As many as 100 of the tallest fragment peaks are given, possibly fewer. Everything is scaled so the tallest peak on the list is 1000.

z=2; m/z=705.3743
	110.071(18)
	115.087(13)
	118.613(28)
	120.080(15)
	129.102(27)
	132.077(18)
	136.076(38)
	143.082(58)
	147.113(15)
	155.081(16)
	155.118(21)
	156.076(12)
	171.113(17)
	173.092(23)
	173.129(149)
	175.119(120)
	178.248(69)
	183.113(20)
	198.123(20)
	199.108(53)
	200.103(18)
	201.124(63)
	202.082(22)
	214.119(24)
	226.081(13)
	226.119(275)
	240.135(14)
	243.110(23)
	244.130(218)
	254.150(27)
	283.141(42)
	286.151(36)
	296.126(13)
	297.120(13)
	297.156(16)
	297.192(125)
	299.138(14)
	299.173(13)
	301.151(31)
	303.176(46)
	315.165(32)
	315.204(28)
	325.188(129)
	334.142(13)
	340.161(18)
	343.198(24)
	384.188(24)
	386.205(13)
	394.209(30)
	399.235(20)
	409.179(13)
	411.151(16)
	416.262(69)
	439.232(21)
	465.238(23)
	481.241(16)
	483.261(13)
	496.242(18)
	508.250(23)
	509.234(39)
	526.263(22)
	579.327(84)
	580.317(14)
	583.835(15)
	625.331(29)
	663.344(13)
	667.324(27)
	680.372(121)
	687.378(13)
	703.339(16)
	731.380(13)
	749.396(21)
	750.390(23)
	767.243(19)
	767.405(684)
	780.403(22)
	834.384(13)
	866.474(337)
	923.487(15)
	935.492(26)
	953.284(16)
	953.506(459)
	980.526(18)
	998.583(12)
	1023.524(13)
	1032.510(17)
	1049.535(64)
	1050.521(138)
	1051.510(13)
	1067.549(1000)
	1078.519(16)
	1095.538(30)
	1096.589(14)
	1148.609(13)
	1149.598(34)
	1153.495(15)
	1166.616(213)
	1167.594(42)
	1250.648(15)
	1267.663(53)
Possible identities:
  AATVNSVSTYLQR (0.99)
Chemical formula: C60H100N18O21
Theoretical neutral mass: 1408.7310 Da
Cleavages seen: 11 of 12
Order taken from the database: none
Peaks accounted for: a2 at 115.09; imm(Y) at 136.08; b2 at 143.08; int AT-H2O at 155.08; int AT at 173.09; int TV-CO at 173.13; y1 at 175.12; int TV-H2O at 183.11; int TV at 201.12; int NS at 202.08; int VN at 214.12; b3-H2O at 226.12; b3 at 244.13; int VNS-H2O at 283.14; y2-NH3 at 286.15; int TVN-H2O at 297.16; int VNS at 301.15; y2 at 303.18; int TVN at 315.17; a4 at 315.20; b4-H2O at 325.19; b4 at 343.20; int ATVN at 386.21; y3-NH3 at 399.24; y3 at 416.26; b5-H2O at 439.23; int STYL at 465.24; b6-H2O at 526.26; y4 at 579.33; b7-H2O at 625.33; y5-NH3 at 663.34; y5 at 680.37; y6-H2O at 749.40; y6 at 767.41; y7 at 866.47; y8-H2O at 935.49; y8 at 953.51; y9-H2O at 1049.54; y9-NH3 at 1050.52; y9 at 1067.55; y10-H2O at 1148.61; y10-NH3 at 1149.60; y10 at 1166.62; y11-NH3 at 1250.65; y11 at 1267.66

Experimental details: The sample was sourced from Moorella thermoacetica ATCC 39073. Conditions of this sample: strain: ATCC 39073. Digest: trypsin. These are HCD spectra acquired on Orbitrap Fusion Lumos.